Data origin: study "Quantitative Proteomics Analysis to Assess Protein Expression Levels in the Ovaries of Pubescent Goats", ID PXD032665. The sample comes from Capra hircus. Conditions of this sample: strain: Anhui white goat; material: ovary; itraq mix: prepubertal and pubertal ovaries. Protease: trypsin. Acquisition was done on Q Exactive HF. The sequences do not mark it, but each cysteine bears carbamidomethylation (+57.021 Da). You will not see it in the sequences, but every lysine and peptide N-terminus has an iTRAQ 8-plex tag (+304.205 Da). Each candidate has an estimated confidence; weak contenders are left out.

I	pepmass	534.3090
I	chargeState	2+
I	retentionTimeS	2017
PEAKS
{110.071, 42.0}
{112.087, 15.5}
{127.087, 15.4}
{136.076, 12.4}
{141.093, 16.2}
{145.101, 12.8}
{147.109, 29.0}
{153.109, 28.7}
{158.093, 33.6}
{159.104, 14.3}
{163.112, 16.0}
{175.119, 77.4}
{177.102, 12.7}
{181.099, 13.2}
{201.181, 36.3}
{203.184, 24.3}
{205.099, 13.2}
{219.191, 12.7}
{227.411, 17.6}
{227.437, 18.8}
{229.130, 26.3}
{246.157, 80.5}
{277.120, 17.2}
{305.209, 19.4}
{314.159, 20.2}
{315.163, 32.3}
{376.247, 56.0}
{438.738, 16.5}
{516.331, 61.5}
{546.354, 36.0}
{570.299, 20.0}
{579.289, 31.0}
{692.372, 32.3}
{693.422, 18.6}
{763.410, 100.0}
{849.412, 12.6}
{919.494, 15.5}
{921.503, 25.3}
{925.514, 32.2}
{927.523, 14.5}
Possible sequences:
1) ALGFEAR (0.98)
Formula: C41[13C]7H78N13[15N]O13
Calculated monoisotopic mass: 1066.6078 Da
Share of listed intensity explained: 36%
Bond coverage: 6 of 6
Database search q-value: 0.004
Observed mass: 1066.603 Da
Stretches of unproven order: none
Annotated peaks: 112.09: immonium R-NH3 | 158.09: y1-NH3 | 175.12: y1 | 229.13: y2-NH3 | 246.16: y2 | 376.25: b1 | 546.35: b3 | 579.29: y5 | 692.37: y6 | 693.42: b4